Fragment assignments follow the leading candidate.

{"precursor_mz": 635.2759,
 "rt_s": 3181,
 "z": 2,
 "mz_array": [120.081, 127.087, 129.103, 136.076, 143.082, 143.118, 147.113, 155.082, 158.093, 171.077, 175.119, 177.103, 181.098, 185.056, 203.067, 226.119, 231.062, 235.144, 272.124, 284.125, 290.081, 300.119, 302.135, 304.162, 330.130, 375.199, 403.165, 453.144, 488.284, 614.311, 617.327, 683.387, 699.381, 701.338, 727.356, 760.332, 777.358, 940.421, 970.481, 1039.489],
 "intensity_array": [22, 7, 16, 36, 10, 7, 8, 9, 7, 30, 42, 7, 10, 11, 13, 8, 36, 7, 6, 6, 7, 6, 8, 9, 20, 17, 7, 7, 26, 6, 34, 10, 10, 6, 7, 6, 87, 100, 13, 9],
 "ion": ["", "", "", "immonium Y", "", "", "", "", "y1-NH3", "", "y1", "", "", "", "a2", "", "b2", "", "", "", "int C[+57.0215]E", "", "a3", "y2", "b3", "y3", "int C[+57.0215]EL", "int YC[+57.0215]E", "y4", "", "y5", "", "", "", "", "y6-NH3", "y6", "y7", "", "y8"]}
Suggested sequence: DDVYC[+57.0215]ELAER
Confidence: very strong, 99%
Competing matches: none found
Calculated mass: 1268.5343 Da; Precursor mass error: +2.3 ppm; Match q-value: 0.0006; Protein: Coiled-coil domain-containing protein 80 (CCDC80, Q76M96); Organism: Homo sapiens; Observed mass: 1268.537 Da

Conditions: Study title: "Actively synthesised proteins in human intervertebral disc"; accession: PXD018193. Sample organism: Homo sapiens. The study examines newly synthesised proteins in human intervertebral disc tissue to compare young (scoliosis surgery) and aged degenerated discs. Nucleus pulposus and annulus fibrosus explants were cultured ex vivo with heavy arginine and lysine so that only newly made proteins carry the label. The sample: material: nucleus pulposus; treatment: ex vivo explant culture with heavy arginine and lysine in hypoxia (1% oxygen); time: 7 days; medium: arginine- and lysine-free alpha-MEM with 10% dialysed FBS, Arg6 and Lys4. Proteins were digested with trypsin. Instrument: Orbitrap Fusion Lumos (fragmentation by HCD).